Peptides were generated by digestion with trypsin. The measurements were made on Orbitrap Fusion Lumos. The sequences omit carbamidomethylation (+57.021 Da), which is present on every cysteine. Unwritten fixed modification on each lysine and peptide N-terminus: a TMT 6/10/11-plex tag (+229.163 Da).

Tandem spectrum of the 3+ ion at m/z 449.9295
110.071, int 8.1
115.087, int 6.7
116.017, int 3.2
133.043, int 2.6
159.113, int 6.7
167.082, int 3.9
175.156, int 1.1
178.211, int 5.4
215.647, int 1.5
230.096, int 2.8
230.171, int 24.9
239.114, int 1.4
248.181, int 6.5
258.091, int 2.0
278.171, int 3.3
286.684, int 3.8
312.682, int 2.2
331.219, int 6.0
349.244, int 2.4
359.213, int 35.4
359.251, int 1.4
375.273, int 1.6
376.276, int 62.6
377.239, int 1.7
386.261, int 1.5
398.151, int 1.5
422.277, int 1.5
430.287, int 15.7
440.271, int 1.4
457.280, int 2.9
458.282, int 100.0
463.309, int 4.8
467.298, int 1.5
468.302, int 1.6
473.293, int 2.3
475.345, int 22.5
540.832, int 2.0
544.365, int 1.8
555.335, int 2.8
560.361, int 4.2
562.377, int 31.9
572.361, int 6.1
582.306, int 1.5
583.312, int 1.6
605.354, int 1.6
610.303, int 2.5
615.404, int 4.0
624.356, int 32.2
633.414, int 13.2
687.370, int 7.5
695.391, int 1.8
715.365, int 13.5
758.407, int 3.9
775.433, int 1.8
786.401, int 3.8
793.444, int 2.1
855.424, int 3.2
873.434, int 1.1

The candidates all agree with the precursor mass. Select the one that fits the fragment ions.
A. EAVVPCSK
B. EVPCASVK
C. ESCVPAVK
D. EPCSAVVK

B. Matched ions (b and y): 3 for A, 11 for B, 4 for C and 4 for D.

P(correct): 99%
Identified fragments: 133.043 is imm C(cam); 230.096 is internal PC-CO; 230.171 is tag ion; 258.091 is internal PC; 331.219 is a1; 359.213 is b1; 359.251 is y1-NH3; 376.276 is y1; 430.287 is a2; 440.271 is b2-H2O; 458.282 is b2; 475.345 is y2; 544.365 is y3-H2O; 555.335 is b3; 562.377 is y3; 615.404 is y4-H2O; 633.414 is y4; 687.370 is a4; 715.365 is b4; 758.407 is a5; 775.433 is y5-H2O; 786.401 is b5; 793.444 is y5; 855.424 is b6-H2O; 873.434 is b6